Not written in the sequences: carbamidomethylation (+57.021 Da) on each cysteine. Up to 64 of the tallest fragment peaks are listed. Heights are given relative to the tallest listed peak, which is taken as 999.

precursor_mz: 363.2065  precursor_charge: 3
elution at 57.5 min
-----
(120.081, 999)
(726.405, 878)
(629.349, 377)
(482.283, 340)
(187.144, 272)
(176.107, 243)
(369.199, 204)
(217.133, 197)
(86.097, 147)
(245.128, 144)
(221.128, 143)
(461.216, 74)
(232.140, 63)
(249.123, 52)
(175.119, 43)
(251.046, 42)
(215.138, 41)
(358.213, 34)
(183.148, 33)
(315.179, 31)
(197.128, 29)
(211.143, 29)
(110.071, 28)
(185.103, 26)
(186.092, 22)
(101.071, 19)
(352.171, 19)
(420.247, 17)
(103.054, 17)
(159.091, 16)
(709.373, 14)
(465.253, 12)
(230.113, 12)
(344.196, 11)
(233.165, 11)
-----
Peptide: FTLPFLHGR (firm, 99%)
Theoretical neutral mass: 1086.5974 Da; Bond coverage: 7 of 8; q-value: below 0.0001; Protein: diacylglycerol O-acyltransferase (SMACR_04324, A0A8S9A6D7); Location: 530-538; Precursor neutral mass: 1086.598 Da; Order not fixed by the main ion series: F1-T2
Annotation:
175.119,y1 +R
232.140,y2 +G
369.199,y3 +H
185.103,y3++
482.283,y4 +L
629.349,y5 +F
315.179,y5++
726.405,y6 +P
420.247,y7++ +L
249.123,b2 +FT
352.171,y3-NH3
465.253,y4-NH3
709.373,y6-NH3
344.196,b3-H2O
221.128,a2
183.148,internal LP-CO
187.144,internal TL-CO
197.128,internal TL-H2O
211.143,internal LP
215.138,internal TL
217.133,internal PF-CO
245.128,internal PF
358.213,internal LPF
86.097,L/I immonium
110.071,H immonium
120.081,F immonium

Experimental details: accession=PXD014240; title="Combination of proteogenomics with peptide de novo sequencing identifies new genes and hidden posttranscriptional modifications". The sample was sourced from Sordaria macrospora. Sample conditions: strain: R19027 (wild type); genotype: wild type; genome: PRJNA391581; material: mycelium; time: 7 days; medium: BMM liquid medium; method: trypsin digestion, pH 8. Cleavage enzyme: trypsin.